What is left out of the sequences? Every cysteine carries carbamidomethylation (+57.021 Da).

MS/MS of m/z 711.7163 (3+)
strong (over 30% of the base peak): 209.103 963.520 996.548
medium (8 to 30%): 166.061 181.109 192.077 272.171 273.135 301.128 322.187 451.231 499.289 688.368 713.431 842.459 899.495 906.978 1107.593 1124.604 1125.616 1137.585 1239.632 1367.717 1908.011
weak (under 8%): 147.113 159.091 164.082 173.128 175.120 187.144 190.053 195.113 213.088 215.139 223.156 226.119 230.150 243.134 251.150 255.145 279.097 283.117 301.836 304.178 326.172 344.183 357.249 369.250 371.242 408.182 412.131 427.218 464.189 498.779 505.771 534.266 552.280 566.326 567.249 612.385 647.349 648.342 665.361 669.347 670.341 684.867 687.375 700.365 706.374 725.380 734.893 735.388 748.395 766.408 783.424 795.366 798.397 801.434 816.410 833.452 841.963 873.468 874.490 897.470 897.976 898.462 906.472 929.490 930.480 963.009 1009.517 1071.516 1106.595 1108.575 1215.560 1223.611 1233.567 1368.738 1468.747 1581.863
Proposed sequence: AHIETLTKDQPGETLQVPR (0.99)
Molecular formula: C92H153N27O31
Precursor mass error: +2.1 ppm
Bonds covered: 16 of 18
Protein's organism: Sordaria macrospora
Order not fixed by the main ion series: A1-H2, L15-Q16
Assignments:
175.120,y(1)
181.109,a(2)
187.144,internal-TL-CO
209.103,b(2)
215.139,internal-TL
223.156,internal-HI-CO
226.119,b(4)^2+
230.150,internal-TK
243.134,internal-IE
251.150,internal-HI
255.145,y(2)-NH3
272.171,y(2)
304.178,b(3)-H2O
322.187,b(3)
326.172,internal-IET-H2O
344.183,internal-IET
371.242,y(3)
451.231,b(4)
498.779,y(9)^2+
534.266,b(5)-H2O
552.280,b(5)
612.385,y(5)
647.349,b(6)-H2O
665.361,b(6)
713.431,y(6)
734.893,y(13)^2+
748.395,b(7)-H2O
766.408,b(7)
833.452,y(15)-NH3^2+
841.963,y(15)^2+
842.459,y(7)
897.470,y(16)-H2O^2+
897.976,y(16)-NH3^2+
899.495,y(8)
906.472,y(16)^2+
963.009,y(17)^2+
996.548,y(9)
1009.517,b(9)
1106.595,y(10)-H2O
1107.593,y(10)-NH3
1124.604,y(10)
1125.616,y(10) isotope
1137.585,b(10)
1239.632,y(11)
1367.717,y(12)
1581.863,y(14)
1908.011,y(17)-NH3

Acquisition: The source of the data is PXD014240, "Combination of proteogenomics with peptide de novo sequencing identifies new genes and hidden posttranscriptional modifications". Sample: Sordaria macrospora. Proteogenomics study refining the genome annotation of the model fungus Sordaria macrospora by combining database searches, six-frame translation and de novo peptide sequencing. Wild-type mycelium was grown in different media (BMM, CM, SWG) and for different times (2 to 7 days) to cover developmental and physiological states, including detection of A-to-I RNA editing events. Sample details: strain: R19027 (wild type); genotype: wild type; genome: PRJNA391581; material: mycelium; time: 7 days; medium: BMM liquid medium; method: trypsin digestion, pH 8. Digestion was done with trypsin.